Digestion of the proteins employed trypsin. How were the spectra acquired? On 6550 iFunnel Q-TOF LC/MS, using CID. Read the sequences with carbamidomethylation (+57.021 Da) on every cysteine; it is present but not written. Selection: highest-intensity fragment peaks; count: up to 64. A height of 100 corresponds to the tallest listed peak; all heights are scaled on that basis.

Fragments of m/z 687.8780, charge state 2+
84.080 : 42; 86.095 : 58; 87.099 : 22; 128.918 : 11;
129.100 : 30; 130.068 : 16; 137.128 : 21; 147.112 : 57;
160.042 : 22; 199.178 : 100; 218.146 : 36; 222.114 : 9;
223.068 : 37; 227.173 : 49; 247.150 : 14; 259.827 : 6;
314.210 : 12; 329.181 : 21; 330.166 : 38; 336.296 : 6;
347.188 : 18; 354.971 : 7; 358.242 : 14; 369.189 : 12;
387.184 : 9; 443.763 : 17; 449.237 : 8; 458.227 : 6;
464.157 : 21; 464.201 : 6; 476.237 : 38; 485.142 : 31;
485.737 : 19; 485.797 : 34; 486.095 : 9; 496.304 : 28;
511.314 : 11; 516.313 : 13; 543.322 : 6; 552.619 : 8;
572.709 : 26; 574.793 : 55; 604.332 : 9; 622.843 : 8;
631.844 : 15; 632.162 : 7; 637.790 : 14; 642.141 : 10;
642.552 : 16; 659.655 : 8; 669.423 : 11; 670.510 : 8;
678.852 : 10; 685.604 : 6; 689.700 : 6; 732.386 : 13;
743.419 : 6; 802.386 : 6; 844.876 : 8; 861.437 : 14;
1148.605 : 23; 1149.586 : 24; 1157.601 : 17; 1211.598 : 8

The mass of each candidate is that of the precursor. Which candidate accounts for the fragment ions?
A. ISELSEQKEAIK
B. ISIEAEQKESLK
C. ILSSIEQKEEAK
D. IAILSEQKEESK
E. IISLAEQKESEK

Candidate C: ILSSIEQKEEAK. Matching the b and y ions to the spectrum gives 2 for A, 2 for B, 11 for C, 1 for D and 4 for E.

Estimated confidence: firm
Peak labels: 199.18 a2, 86.10 imm(L/I), 147.11 y1, 574.79 y10++, 227.17 b2, 84.08 imm(K-NH3), 476.24 y4, 330.17 y3-NH3, 218.15 y2, 496.30 b5-H2O, 329.18 y3-H2O, 347.19 y3, 1157.60 b10, 861.44 y7, 732.39 y6, 314.21 b3, 604.33 y5, 387.18 int. KEE, 1211.60 b11-NH3, 458.23 y4-H2O